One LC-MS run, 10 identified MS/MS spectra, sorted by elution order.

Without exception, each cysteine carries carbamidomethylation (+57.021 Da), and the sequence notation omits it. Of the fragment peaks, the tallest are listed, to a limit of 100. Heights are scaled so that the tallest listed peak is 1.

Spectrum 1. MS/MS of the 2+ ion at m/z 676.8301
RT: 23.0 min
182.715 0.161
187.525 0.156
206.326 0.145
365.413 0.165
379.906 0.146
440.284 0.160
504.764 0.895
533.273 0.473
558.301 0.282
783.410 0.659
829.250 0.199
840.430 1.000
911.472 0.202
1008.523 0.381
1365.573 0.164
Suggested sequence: GETGPAGPQGPTGAR, probability 0.90
Peak annotations:
- y9, 840.43
- y11^2, 504.76
- y8, 783.41
- y12^2, 533.27
- y11, 1008.52
- y6, 558.30
- y10, 911.47

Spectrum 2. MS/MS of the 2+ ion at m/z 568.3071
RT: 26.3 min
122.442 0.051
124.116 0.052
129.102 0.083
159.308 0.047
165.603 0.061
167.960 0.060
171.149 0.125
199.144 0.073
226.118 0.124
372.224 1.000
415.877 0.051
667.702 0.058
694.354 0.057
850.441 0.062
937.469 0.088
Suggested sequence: VVSGVYQAAGGK, probability 0.90
Peak annotations:
- a2, 171.15
- y10, 937.47
- y1-H2O, 129.10
- b2, 199.14
- y9, 850.44
- y7, 694.35

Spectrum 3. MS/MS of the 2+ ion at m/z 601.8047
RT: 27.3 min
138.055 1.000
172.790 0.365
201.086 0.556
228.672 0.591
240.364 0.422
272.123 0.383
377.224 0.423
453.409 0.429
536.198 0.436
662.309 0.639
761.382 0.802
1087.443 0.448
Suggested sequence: AEAAVVSAEEAR, probability 0.90
Peak annotations:
- y7, 761.38
- y6, 662.31
- b2, 201.09
- b3, 272.12

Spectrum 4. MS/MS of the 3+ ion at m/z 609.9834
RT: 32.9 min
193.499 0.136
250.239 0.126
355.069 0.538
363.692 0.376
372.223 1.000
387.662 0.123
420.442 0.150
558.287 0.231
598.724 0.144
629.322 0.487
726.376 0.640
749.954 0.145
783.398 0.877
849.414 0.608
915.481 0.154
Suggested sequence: GPQGPQGVAGPVGPAGEPGAK, probability 0.90
Peak annotations:
- y4, 372.22
- y9, 783.40
- y8, 726.38
- b10, 849.41
- y7, 629.32
- y8^2, 363.69
- y6, 558.29

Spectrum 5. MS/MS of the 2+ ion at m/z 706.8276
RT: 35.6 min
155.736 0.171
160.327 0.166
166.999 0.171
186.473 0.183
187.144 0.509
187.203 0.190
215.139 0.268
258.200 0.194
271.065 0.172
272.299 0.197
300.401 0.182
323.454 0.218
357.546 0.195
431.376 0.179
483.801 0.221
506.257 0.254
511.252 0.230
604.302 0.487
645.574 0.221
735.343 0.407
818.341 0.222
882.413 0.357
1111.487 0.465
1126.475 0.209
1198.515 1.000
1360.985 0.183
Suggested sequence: ITSGGDFMTEAQR, probability 0.90
Peak annotations:
- y11, 1198.52
- a2, 187.14
- y5, 604.30
- y10, 1111.49
- y6, 735.34
- y7, 882.41
- b2, 215.14

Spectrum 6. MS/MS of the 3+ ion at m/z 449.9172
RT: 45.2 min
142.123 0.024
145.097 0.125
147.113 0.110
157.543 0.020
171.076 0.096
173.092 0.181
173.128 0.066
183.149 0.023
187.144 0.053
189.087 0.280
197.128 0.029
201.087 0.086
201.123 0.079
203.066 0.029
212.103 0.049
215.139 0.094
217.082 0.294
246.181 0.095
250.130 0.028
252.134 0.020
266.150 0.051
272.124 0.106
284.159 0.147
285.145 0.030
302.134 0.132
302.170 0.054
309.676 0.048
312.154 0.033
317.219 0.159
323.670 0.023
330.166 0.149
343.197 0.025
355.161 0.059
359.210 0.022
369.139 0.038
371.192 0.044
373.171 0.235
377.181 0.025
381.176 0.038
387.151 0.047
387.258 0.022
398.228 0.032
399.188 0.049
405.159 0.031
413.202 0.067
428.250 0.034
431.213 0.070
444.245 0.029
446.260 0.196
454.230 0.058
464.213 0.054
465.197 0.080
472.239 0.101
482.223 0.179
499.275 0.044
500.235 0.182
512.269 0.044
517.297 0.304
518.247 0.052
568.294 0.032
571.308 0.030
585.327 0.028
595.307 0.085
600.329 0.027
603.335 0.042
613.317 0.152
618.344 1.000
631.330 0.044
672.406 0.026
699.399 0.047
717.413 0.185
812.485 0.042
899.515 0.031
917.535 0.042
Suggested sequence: SEITSLVTAEAVK, probability 0.99
Peak annotations:
- y6, 618.34
- y5, 517.30
- b2, 217.08
- a2, 189.09
- TAEA internal, 373.17
- y4, 446.26
- y7, 717.41
- b5-H2O, 500.24
- TA internal, 173.09
- y3, 317.22
- b6-H2O, 613.32
- b3, 330.17
- TAE internal, 302.13
- TA-CO internal, 145.10
- y1, 147.11
- AEA internal, 272.12
- y2, 246.18
- IT internal, 215.14
- AE internal, 201.09
- SL internal, 201.12
- b4, 431.21
- b4-H2O, 413.20
- SL-CO internal, 173.13
- a3, 302.17
- IT-CO internal, 187.14
- b5, 518.25
- y6^2, 309.68
- y7-H2O, 699.40
- AEAV internal, 371.19
- b6, 631.33
- y9, 917.54
- y8-H2O, 812.49
- a6, 603.34
- y4-H2O, 428.25
- b3-H2O, 312.15
- y9-H2O, 899.52
- p-NH3^3, 444.25
- IT-H2O internal, 197.13
- y6-H2O, 600.33
- y7^2, 359.21

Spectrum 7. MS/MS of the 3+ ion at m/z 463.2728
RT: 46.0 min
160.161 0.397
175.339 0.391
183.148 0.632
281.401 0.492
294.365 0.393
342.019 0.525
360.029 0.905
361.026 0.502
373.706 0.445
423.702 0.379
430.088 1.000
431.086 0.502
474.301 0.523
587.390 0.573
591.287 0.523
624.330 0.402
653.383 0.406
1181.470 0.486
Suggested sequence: HLGAPDLPLVISR, probability 0.90
Peak annotations:
- y5, 587.39
- b6, 591.29
- y4, 474.30

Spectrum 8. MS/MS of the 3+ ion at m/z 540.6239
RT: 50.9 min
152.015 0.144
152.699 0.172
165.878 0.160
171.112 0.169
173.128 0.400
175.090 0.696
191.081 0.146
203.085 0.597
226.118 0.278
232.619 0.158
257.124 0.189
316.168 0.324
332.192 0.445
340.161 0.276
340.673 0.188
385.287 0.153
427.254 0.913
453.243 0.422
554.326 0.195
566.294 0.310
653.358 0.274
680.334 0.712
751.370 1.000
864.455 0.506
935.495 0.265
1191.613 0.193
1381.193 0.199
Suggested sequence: AMLLGAQALANAYGQK, probability 0.99
Peak annotations:
- y7, 751.37
- y6, 680.33
- a2, 175.09
- b2, 203.09
- y8, 864.46
- y3, 332.19
- b3, 316.17
- y5, 566.29
- y9, 935.50
- y12, 1191.61
- GAQ internal, 257.12
- y6^2, 340.67
- LG internal, 171.11

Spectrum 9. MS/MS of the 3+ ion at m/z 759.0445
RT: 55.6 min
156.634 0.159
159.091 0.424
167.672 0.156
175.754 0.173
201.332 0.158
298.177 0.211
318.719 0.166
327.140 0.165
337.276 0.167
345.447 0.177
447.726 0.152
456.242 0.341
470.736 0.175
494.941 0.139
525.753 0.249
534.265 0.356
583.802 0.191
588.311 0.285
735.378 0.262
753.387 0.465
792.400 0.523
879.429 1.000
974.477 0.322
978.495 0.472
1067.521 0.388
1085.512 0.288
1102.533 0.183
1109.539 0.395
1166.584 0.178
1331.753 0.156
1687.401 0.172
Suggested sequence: LPAATGQNWQVMVSGFGQVER, probability 0.90
Peak annotations:
- y8, 879.43
- y7, 792.40
- y9, 978.50
- b8, 753.39
- imm(W), 159.09
- y10, 1109.54
- b10, 1067.52
- y5, 588.31
- y6, 735.38
- b11, 1166.58

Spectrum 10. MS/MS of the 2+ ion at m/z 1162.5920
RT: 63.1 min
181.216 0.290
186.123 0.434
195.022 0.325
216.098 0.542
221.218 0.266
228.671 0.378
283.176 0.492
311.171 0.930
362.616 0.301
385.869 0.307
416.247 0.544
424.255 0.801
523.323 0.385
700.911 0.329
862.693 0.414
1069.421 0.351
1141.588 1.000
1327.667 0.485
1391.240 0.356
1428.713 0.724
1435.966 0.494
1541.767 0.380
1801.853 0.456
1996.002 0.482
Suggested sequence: SQIPDELLTWPEEVAAGALER, probability 0.90
Peak annotations:
- y11, 1141.59
- b3-H2O, 311.17
- y13, 1428.71
- b2, 216.10
- y12, 1327.67
- y18, 1996.00

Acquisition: Phages purified on CsCl gradient, dialyzed, acetone precipitated, urea denatured, reduced/alkylated, C18 SPE cleanup, overnight trypsin digestion; nano-LC on C18 EasySpray column, 90 min gradient, DDA on Orbitrap Fusion Lumos. Peptides were generated by digestion with trypsin. MS/MS on Orbitrap Fusion Lumos, fragmentation by HCD.